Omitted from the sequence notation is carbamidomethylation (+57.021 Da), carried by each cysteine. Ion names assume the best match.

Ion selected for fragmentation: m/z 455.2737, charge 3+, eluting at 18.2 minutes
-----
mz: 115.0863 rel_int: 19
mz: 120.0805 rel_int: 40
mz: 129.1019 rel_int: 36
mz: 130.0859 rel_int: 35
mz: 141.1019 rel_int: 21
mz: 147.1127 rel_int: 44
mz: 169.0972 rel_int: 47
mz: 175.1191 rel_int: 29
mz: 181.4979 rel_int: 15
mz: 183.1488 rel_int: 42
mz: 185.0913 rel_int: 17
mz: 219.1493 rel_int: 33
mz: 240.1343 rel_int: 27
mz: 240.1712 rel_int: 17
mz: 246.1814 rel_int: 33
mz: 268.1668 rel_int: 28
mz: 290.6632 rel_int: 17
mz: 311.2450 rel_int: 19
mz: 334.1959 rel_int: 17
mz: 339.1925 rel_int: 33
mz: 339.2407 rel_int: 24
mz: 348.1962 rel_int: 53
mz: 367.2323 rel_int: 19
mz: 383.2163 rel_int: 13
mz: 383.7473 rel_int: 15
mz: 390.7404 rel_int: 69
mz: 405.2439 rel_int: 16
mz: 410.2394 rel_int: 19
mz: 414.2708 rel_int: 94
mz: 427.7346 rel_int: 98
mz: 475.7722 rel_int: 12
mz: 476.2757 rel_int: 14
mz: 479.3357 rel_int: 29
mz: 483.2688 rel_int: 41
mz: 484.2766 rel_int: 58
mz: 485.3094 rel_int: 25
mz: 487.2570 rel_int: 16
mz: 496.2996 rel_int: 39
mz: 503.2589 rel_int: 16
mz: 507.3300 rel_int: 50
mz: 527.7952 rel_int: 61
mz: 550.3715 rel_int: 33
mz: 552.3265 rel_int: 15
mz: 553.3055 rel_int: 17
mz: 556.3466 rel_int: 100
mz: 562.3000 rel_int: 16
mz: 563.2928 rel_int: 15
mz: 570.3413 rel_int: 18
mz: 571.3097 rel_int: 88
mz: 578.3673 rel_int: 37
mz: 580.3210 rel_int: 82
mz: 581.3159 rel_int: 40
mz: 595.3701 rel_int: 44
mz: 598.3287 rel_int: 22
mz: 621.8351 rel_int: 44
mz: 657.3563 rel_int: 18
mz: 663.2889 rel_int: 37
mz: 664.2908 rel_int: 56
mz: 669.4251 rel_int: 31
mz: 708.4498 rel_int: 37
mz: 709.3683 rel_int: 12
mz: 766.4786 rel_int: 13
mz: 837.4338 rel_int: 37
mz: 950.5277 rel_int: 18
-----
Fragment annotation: y6 at 556.3466 | y4 at 414.2708 | b5-H2O at 580.3210 | b6(2+) at 348.1962 | y1 at 147.1127 | y1-H2O at 129.1019 | y1-NH3 at 130.0859 | b6-H2O(2+) at 339.1925 | y2 at 246.1814 | y7 at 669.4251 | PAV internal at 268.1668 | AAP internal at 240.1343 | y5 at 485.3094 | b5 at 598.3287 | b9 at 950.5277 | b5-H2O(2+) at 290.6632 | y8(2+) at 383.7473 | b9(2+) 13C at 476.2757 | y8 at 766.4786 | b9(2+) at 475.7722
Suggested sequence: KREPSPIAAPAVK (very strong, 99%)
Elemental formula: C61H106N18O17; Precursor mass error: +0.7 ppm; Intensity explained: 34%; Cleavages seen: 7 of 12; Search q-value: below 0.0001; Order not shown by the fragments: K1-S5, P10-A11

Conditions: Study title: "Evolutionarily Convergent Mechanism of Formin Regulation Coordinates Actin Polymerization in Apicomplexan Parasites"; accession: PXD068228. The origin of the sample is Toxoplasma gondii ME49. Conditions of this sample: strain: ME49; extract: in-gel tryptic digest. Cleaved with trypsin. Acquired on Orbitrap Eclipse.